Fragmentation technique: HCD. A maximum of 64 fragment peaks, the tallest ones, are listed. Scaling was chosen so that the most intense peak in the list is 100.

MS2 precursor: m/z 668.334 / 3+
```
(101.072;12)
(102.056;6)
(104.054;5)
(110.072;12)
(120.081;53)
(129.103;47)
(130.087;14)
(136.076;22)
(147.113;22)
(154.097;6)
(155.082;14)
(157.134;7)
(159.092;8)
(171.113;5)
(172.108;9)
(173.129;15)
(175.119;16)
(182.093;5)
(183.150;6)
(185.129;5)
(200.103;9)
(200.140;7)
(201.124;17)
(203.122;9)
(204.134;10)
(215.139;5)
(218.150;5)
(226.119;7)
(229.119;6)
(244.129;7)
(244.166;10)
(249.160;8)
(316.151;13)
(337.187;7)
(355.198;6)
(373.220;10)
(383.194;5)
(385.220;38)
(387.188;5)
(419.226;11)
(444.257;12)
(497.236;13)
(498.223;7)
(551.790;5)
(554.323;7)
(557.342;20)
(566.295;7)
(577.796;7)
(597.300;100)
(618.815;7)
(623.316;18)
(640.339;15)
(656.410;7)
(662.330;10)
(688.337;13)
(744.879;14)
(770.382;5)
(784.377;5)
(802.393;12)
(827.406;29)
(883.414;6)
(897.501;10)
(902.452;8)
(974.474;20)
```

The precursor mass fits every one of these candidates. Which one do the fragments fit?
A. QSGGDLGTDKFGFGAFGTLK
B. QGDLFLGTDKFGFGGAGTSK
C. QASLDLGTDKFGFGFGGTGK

Candidate C. Ion matches (b and y): 2 for A, 1 for B and 14 for C.

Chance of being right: 99%
Annotated peaks: {"120.08": "imm. F", "129.10": "y1-H2O", "827.41": "y9", "147.11": "y1", "974.47": "y10", "623.32": "y7", "744.88": "y15++", "130.09": "y1-NH3", "316.15": "internal SLD", "688.34": "y14++", "497.24": "b5-H2O", "802.39": "y16++", "101.07": "a1", "419.23": "y5", "204.13": "y2", "662.33": "precursor-H2O+++", "172.11": "a2", "200.10": "b2", "902.45": "y18++", "498.22": "b5-NH3", "566.30": "y6", "883.41": "b9-H2O", "784.38": "b15-NH3++", "770.38": "y8", "182.09": "b2-H2O", "551.79": "y11++", "387.19": "internal ASLD", "383.19": "b4-NH3"}